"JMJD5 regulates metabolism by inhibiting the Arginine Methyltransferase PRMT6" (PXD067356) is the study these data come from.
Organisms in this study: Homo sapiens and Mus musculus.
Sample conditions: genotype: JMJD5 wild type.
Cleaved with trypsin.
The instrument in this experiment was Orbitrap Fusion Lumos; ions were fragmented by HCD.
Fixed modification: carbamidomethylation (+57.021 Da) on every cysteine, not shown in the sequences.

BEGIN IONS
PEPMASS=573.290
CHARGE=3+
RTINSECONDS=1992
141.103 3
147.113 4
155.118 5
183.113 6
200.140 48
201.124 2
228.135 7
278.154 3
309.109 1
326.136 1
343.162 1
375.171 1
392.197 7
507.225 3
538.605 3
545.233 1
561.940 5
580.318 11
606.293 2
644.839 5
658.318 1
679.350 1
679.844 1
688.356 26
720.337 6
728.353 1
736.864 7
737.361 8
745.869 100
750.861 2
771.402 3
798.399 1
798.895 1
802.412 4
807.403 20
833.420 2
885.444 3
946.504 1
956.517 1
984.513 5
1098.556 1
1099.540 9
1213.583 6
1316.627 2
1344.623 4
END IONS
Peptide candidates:
- NIDSEGRILNVDNMK, probability 99%
PTMs: none
Formula: C70H120N22O26S
Theoretical neutral mass: 1716.8465 Da
Bond coverage: 13 of 14
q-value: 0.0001
Precursor neutral mass: 1716.848 Da
Residues whose order the peaks leave open: G6-R7
Peak identities: y1 at 147.113, a2 at 200.140, b2 at 228.135, y2 at 278.154, b3-NH3 at 326.136, b3 at 343.162, y3-NH3 at 375.171, y3 at 392.197, y4 at 507.225, y10++ at 580.318, y5 at 606.293, y11++ at 644.839, y12-H2O++ at 679.350, y12-NH3++ at 679.844, y12++ at 688.356, y6 at 720.337, y13-H2O++ at 736.864, y13-NH3++ at 737.361, y13++ at 745.869, y14++ at 802.412, y7 at 833.420, b8 at 885.444, y8 at 946.504